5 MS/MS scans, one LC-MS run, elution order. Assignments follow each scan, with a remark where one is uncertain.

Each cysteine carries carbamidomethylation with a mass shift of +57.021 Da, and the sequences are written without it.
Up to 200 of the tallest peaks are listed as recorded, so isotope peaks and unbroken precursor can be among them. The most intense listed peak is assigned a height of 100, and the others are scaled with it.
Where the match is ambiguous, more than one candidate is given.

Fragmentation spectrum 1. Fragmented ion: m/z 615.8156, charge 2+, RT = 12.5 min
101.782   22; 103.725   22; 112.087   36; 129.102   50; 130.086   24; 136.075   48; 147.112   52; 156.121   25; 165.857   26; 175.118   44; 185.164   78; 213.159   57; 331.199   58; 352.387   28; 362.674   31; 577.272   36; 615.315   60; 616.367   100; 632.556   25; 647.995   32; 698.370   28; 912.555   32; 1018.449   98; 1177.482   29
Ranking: {"LVAEQETEPSK": 0.35}
Observed mass: 1229.617 Da
Annotation: 1018.45 y9, 185.16 a2, 331.20 y3, 213.16 b2, 147.11 y1, 129.10 y1-18, 130.09 y1-17

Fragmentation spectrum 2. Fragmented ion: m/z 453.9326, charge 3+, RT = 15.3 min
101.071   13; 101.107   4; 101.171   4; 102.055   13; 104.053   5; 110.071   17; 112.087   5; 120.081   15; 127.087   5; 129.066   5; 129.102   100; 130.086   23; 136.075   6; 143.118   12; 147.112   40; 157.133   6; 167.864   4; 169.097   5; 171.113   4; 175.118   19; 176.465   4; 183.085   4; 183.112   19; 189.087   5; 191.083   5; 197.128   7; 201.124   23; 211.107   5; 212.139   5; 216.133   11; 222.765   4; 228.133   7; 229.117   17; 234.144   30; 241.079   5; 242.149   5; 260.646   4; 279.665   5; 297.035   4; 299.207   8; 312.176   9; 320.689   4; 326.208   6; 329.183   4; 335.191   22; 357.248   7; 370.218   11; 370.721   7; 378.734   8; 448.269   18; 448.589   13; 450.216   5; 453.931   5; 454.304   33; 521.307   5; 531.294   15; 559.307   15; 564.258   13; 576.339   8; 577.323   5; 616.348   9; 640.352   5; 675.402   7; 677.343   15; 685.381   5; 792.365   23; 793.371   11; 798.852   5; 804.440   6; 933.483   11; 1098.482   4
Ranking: {"KGIKEEVQLTSK": 0.99}
From protein: Stalled ribosome sensor GCN1 (GCN1, Q92616)
Taxon: Homo sapiens
Observed mass: 1358.776 Da
Annotation: 129.10 y1-18, 147.11 y1, 234.14 y2, 130.09 y1-17, 335.19 y3, 448.27 y4, 531.29 y9^2, 559.31 y5-17, 102.06 imm. E, 101.07 imm. Q, 216.13 y2-18, 933.48 y8, 616.35 y11^2, 299.21 b3, 576.34 y5, 675.40 y6, 804.44 y7, 685.38 b6, 453.93 precursor^3, 279.67 y5-18^2, 169.10 b2-17, 101.11 a1

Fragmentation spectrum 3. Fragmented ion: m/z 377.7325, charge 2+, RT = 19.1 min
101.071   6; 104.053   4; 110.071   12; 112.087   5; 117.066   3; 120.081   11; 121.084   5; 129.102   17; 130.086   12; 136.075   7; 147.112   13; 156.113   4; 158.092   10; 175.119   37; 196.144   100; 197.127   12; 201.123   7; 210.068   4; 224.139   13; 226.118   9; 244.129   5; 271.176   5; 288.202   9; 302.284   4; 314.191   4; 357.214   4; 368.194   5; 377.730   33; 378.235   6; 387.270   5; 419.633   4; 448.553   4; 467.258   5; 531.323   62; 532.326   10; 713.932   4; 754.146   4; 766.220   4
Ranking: {"QAPAVIR": 0.40}
Observed mass: 753.450 Da
Annotation: 175.12 y1, 377.73 precursor^2, 158.09 y1-17, 288.20 y2, 378.24 precursor^2 13C, 101.07 a1, 387.27 y3, 112.09 imm. R-17, 368.19 b4, 271.18 y2-17, 467.26 b5

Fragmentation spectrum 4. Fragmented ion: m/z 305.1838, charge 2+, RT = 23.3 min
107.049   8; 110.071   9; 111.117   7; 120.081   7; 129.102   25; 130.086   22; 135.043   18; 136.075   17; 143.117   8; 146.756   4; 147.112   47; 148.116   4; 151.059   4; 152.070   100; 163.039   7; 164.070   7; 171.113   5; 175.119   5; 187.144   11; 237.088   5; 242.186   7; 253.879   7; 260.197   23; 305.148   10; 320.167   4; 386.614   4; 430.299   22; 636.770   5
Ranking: none found
Observed mass: 608.353 Da

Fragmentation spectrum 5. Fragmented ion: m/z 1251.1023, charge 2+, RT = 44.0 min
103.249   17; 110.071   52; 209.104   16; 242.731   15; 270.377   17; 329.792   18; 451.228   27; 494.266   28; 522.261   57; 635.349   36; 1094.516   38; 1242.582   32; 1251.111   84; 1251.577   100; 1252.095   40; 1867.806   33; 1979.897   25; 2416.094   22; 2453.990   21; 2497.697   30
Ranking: not identified
Observed mass: 2500.190 Da

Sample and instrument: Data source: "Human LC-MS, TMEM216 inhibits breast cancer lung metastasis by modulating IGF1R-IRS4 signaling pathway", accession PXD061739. Species sampled: Homo sapiens. The study examines how TMEM216 restrains breast cancer lung metastasis through IGF1R-IRS4 signaling. To find TMEM216-associated proteins, Flag-tagged TMEM216 was expressed in 293FT cells, affinity-purified, and the eluate was resolved by SDS-PAGE and analyzed by mass spectrometry. Only a single run is deposited. The sample: strain: 293FT; material: cells; genotype: Flag-TMEM216 expression; treatment: Flag pull-down, bait TMEM216; extract: anti-Flag affinity eluate, SDS-PAGE gel band. Digestion protease: trypsin. Fragment spectra were generated by HCD and measured on Q Exactive.